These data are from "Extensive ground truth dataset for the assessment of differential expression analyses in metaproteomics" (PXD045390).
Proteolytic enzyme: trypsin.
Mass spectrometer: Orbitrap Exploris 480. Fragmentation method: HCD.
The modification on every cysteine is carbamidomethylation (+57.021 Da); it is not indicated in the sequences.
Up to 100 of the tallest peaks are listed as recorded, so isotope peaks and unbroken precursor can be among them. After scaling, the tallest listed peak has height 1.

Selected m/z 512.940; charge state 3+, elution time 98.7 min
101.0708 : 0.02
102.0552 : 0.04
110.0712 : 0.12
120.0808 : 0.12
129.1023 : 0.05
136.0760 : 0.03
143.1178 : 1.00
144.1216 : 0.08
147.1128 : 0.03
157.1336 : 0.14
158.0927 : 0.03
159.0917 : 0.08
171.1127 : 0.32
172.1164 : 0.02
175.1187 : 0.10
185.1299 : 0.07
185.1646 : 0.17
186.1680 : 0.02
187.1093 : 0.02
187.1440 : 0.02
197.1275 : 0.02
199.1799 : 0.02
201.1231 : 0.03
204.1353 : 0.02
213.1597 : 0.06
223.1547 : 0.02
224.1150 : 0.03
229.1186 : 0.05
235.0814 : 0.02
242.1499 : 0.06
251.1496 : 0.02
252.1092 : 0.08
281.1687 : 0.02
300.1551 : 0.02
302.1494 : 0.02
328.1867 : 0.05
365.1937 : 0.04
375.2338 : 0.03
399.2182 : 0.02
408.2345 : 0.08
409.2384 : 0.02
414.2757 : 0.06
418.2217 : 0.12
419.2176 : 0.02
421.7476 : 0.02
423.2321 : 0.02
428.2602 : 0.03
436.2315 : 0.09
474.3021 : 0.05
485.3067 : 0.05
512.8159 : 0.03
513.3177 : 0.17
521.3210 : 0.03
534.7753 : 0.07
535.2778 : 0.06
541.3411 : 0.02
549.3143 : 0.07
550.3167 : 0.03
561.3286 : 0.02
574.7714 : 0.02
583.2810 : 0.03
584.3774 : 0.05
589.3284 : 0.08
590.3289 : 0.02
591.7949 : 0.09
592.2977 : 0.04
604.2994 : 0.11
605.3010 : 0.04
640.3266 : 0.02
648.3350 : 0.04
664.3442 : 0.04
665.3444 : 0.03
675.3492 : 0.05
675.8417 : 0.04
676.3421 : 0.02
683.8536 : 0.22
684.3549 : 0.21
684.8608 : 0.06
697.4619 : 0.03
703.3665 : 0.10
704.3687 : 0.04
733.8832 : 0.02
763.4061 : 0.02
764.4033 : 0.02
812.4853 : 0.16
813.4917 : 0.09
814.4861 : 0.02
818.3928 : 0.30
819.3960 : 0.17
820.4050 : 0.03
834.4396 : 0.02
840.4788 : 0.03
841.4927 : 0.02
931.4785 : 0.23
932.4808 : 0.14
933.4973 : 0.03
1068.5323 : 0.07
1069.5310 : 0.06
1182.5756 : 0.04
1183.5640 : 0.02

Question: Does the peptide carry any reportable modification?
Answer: No, nothing to report.

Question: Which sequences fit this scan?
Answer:
1. AVALNHIDVWGWR | 99%

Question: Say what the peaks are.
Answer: 110.0712 imm(H), 143.1178 a2+, 144.1216 a2+ M+1, 157.1336 int. AL-CO, 158.0927 y1-NH3+, 159.0917 imm(W), 171.1127 b2+, 172.1164 b2+ M+1, 175.1187 y1+, 185.1299 int. AL, 201.1231 int. ID-CO, 223.1547 int. HI-CO, 224.1150 int. NH-CO, 229.1186 int. ID, 242.1499 b3+, 251.1496 int. HI, 252.1092 int. NH, 328.1867 int. IDV, 365.1937 int. LNH, 418.2217 y3+, 436.2315 int. ALNH, 534.7753 y8++, 535.2778 y8++ M+1, 583.2810 y9-NH3++, 591.7949 y9++, 592.2977 y9++ M+1, 604.2994 y4+, 605.3010 y4+ M+1, 648.3350 y10++, 683.8536 y11++, 684.3549 y11++ M+1, 684.8608 y11++ M+2, 703.3665 y5+, 704.3687 y5+ M+1, 818.3928 y6+, 819.3960 y6+ M+1, 820.4050 y6+ M+2, 834.4396 b8+, 931.4785 y7+, 932.4808 y7+ M+1, 1068.5323 y8+, 1069.5310 y8+ M+1, 1182.5756 y9+

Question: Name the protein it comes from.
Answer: Alcohol dehydrogenase (RL2813, Q1MFH1, Rhizobium johnstonii), residues 34 to 46; the same sequence is also encoded elsewhere (other genes: 14).

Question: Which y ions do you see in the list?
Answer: y1, y3, y4, y5, y6, y7, y8, y9, y10 and y11.

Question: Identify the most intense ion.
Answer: m/z 143.1178 corresponds to a2+, i.e. the first 2 residues (AV), charge 1+, minus CO.